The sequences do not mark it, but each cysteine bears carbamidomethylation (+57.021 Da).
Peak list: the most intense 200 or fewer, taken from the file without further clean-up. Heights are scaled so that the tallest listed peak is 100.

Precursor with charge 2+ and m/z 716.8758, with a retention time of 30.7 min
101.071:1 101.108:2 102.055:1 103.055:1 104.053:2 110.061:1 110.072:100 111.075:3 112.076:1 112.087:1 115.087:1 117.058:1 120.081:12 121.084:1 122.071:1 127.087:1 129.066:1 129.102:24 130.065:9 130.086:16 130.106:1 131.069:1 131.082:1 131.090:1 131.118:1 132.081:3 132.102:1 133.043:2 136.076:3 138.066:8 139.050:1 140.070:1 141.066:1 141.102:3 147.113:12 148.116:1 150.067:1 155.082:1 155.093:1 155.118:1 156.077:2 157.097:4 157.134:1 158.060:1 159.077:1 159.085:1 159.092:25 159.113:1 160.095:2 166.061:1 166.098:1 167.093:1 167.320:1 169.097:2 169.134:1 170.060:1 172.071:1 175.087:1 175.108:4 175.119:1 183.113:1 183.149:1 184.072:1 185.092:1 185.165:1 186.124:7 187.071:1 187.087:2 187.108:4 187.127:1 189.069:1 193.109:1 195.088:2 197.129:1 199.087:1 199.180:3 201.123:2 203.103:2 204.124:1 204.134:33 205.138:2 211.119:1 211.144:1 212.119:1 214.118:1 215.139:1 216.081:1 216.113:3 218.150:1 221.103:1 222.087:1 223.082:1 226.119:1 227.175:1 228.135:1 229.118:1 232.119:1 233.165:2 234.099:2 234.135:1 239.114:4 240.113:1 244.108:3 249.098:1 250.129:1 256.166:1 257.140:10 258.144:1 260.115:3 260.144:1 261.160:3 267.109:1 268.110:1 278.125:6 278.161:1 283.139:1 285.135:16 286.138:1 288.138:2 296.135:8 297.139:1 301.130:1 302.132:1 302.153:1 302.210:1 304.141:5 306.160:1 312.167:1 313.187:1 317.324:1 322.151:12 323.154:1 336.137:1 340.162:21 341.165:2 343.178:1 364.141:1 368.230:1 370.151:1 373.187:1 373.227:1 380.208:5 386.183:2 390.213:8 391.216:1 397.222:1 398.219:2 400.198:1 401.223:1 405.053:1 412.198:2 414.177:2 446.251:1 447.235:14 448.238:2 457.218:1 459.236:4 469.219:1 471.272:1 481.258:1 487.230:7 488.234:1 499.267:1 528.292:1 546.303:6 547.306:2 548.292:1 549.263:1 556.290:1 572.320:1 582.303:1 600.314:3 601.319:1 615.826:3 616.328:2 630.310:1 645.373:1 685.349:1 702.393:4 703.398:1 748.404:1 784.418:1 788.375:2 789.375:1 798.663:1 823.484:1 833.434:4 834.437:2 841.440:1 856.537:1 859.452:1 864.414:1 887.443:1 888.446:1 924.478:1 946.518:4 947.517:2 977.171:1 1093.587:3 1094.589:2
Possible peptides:
1. TTHFLMGVVGWGK, 99%
Modifications: none
Calculated monoisotopic mass: 1431.7333 Da
Intensity explained: 78%
Cleavage: one end was not made by the enzyme
Assignments: 147.11: y1; 204.13: y2; 390.21: y3; 447.24: y4; 546.30: y5; 645.37: y6; 702.39: y7; 833.43: y8; 946.52: y9; 1093.59: y10; 615.83: y11^2; 203.10: b2; 340.16: b3; 487.23: b4; 600.31: b5; 788.38: b7; 887.44: b8; 129.10: y1-H2O; 130.09: y1-NH3; 186.12: y2-H2O; 187.11: y2-NH3; 373.19: y3-NH3; 185.09: b2-H2O; 322.15: b3-H2O; 469.22: b4-H2O; 582.30: b5-H2O; 175.11: a2; 312.17: a3; 459.24: a4; 572.32: a5; 859.45: a8; 157.10: internal-GV; 189.07: internal-MG; 211.12: internal-TH-CO; 216.11: internal-GW-CO; 221.10: internal-TH-H2O; 233.17: internal-FL-CO; 239.11: internal-TH; 244.11: internal-GW; 256.17: internal-GVV; 257.14: internal-HF-CO; 261.16: internal-FL; 285.14: internal-HF; 288.14: internal-MGV; 301.13: internal-GWG; 302.15: internal-LMG; 313.19: internal-GVVG; 343.18: internal-VGW; 386.18: internal-THF; 398.22: internal-HFL; 400.20: internal-VGWG; 401.22: internal-LMGV; 499.27: internal-THFL; 101.11: imm(K); 104.05: imm(M); 110.07: imm(H); 120.08: imm(F); 159.09: imm(W); 111.08: imm(H) isotope; 121.08: imm(F) isotope; 130.11: y1-H2O isotope; 148.12: y1 isotope; 160.10: imm(W) isotope; 205.14: y2 isotope; 258.14: internal-HF-CO isotope; 286.14: internal-HF isotope; 302.13: internal-GWG isotope; 323.15: b3-H2O isotope; 341.17: b3 isotope; 391.22: y3 isotope; 448.24: y4 isotope; 488.23: b4 isotope; 547.31: y5 isotope; 601.32: b5 isotope; 616.33: y11^2 isotope; 703.40: y7 isotope; 789.38: b7 isotope; 834.44: y8 isotope; 888.45: b8 isotope; 947.52: y9 isotope; 1094.59: y10 isotope

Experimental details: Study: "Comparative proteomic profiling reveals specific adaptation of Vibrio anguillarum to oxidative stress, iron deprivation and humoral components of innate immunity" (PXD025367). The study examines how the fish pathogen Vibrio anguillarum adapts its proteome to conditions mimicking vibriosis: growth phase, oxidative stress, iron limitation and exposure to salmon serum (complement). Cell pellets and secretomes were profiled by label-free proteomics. Recorded for this sample: organism: Vibrio anguillarum. Peptides were generated by digestion with trypsin. Which instrument and fragmentation? Q Exactive and HCD.